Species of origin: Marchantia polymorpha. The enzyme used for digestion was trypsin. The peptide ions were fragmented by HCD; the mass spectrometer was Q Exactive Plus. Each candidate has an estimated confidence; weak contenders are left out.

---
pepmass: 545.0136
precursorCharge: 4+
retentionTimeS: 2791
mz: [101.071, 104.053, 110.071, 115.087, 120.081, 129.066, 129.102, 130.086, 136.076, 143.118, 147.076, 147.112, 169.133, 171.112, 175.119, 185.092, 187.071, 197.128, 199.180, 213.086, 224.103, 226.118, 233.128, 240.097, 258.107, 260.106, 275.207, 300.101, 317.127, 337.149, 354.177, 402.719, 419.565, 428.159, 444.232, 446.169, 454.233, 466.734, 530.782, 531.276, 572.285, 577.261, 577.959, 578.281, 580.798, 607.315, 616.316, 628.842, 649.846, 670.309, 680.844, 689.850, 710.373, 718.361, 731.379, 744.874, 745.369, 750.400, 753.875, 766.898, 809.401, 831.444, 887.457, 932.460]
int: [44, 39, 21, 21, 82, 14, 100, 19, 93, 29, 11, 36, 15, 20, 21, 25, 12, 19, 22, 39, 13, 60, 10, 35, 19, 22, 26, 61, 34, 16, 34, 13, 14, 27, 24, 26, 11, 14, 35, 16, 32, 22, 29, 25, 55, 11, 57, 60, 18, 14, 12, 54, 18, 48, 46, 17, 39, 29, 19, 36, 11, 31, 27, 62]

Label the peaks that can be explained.
y1 at 147.112, y2 at 275.207, y7 at 750.400, y8 at 887.457, y8^2+ at 444.232, y11^2+ at 580.798, y12^2+ at 616.316, y13^2+ at 689.850, y14^2+ at 753.875, y16^3+ at 577.959, b2 at 187.071, b4 at 446.169, y1-H2O at 129.102, y1-NH3 at 130.086, y11-NH3^2+ at 572.285, y12-H2O^2+ at 607.315, y13-H2O^2+ at 680.844, y14-H2O^2+ at 744.874, y14-NH3^2+ at 745.369, y15-NH3^2+ at 809.401, b3-H2O at 300.101, b4-H2O at 428.159, int. GMQ at 317.127, int. QPQ at 354.177, imm(Q) at 101.071, imm(M) at 104.053, imm(H) at 110.071, imm(F) at 120.081

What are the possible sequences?
EGMQPQQFASSVHSSATEKK (very strong)

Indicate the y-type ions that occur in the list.
y1, y2, y7, y8, y11, y12, y13, y14 and y16.

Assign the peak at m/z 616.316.
The identity of the m/z 616.316 peak is y12^2+: the last 12 residues (ASSVHSSATEKK), charge 2+.

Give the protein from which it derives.
Importin subunit alpha (AXG93_154s1720, A0A176VIB3), residues 51 to 70.

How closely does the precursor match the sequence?
With a calculated m/z of 545.0127, the error comes to +1.6 ppm.